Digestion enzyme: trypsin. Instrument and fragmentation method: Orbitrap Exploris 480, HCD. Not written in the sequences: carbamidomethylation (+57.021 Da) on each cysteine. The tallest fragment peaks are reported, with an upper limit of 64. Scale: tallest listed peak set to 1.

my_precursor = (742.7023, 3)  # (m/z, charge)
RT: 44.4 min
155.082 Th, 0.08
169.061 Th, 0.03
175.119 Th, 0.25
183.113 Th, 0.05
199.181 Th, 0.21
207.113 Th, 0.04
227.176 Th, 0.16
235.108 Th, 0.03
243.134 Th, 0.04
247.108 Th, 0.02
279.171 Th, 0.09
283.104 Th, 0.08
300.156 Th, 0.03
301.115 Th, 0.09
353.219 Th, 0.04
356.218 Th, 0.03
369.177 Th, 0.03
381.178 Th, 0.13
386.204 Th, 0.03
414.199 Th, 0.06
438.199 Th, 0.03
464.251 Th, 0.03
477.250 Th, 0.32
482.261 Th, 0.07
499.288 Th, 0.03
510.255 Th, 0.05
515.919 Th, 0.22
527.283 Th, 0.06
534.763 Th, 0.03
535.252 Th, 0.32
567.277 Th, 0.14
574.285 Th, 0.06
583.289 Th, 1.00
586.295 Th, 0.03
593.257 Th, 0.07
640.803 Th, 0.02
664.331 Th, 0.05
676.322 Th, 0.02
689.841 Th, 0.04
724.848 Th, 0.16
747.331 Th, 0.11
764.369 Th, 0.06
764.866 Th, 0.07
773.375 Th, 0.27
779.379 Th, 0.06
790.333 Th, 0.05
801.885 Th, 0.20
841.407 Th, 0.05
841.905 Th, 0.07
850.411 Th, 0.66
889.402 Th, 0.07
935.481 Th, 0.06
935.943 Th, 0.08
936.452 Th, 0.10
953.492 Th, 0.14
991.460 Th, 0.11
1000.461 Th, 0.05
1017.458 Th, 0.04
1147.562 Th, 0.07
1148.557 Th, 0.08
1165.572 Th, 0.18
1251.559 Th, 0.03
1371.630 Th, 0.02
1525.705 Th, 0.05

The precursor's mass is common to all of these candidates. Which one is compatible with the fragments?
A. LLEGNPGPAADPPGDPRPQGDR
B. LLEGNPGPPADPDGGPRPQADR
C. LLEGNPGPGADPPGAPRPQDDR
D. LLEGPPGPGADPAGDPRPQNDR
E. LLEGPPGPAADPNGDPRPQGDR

The answer is B, LLEGNPGPPADPDGGPRPQADR.

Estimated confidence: 99%
Peak annotations:
583.289 → y11²⁺
850.411 → y17²⁺
477.250 → y9²⁺
535.252 → PGPPAD internal
773.375 → y15²⁺
175.119 → y1
199.181 → a2
801.885 → y16²⁺
1165.572 → y11
227.176 → b2
724.848 → y14²⁺
953.492 → y9
381.178 → PPAD internal
991.460 → y20-H2O²⁺
936.452 → y19²⁺ isotope
301.115 → EGN internal
283.104 → EGN-H2O internal
155.082 → PG internal
1148.557 → y11-H2O isotope
935.943 → y19²⁺
1147.562 → y11-H2O
841.905 → y17-NH3²⁺
593.257 → PPADPD internal
764.866 → y15-NH3²⁺
414.199 → LEGN internal
574.285 → y11-H2O²⁺
935.481 → y9-H2O
527.283 → b5
764.369 → y15-H2O²⁺
1000.461 → y20²⁺
841.407 → y17-H2O²⁺
664.331 → b7-NH3
510.255 → b5-NH3
243.134 → LE internal
586.295 → y5
499.288 → a5
356.218 → b3
534.763 → y10²⁺
300.156 → LEG internal
676.322 → y13²⁺
640.803 → y12²⁺